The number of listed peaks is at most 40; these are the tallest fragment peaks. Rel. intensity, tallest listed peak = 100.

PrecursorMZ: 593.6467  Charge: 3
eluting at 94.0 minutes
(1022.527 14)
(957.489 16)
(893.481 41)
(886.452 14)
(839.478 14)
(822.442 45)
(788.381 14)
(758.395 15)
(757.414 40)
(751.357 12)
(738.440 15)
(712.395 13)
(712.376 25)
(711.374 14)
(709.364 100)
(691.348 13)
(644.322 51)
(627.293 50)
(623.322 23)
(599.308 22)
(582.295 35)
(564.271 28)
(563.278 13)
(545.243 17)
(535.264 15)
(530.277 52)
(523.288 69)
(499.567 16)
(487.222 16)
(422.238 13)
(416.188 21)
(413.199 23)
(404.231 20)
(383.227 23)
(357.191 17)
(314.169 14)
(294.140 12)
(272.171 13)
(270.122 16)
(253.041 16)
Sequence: VSTLENIEAIWTQFK (99%)
Modified residues: none | Elemental formula: C82H127N19O25 | Matched intensity: 60% | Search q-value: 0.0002 | Order not shown by the fragments: V1-E5, Q13-K15
Fragment matches: 422.238: y3 +QFK; 523.288: y4 +T; 709.364: y5 +W; 822.442: y6 +I; 893.481: y7 +A; 1022.527: y8 +E; 530.277: b5; 644.322: b6 +N; 757.414: b7 +I; 886.452: b8 +E; 957.489: b9 +A; 404.231: y3-H2O; 691.348: y5-H2O; 383.227: b4-H2O; 627.293: b6-NH3; 314.169: int(IEA); 416.188: int(WTQ)

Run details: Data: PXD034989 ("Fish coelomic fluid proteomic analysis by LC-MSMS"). Proteolysis: trypsin. Recorded on timsTOF Pro.